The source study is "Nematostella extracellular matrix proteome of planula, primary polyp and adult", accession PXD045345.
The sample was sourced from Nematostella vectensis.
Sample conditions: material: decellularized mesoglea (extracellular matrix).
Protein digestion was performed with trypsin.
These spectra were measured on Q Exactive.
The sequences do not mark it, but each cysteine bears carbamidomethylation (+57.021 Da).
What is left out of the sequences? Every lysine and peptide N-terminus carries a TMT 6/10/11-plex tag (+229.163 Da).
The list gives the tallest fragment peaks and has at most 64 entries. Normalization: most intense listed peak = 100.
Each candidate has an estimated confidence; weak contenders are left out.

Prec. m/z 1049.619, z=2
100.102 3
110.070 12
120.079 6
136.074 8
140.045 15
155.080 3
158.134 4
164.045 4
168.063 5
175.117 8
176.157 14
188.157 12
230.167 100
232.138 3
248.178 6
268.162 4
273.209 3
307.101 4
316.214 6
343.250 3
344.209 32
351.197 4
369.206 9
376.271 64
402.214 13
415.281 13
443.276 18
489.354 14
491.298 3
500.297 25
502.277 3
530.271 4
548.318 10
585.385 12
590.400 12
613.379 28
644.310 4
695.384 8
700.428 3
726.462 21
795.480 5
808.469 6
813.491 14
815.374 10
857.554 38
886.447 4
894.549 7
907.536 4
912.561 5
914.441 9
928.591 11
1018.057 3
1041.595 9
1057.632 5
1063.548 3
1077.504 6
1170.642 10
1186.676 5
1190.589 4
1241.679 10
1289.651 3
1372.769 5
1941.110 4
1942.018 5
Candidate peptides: {"NVGLLSVEEAPGLTLK": 0.90}
Elemental formula: C89[13C]8H166N20[15N]2O28; Backbone bonds with an ion: 13 of 15; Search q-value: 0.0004; Residues the ladder does not order: P11-L13
Labelled peaks: y1 376.271; y2 489.354; y3 590.400; y6 857.554; y7 928.591; y8 1057.632; y9 1186.676; y11 1372.769; b1 344.209; b2 443.276; b3 500.297; b4 613.379; b5 726.462; b6 813.491; b7 912.561; b8 1041.595; b9 1170.642; b10 1241.679; b6-H2O 795.480; b7-H2O 894.549; a1 316.214; a2 415.281; a4 585.385; PG internal 155.080; PGL internal 268.162; PGLT internal 369.206; whole tag 230.167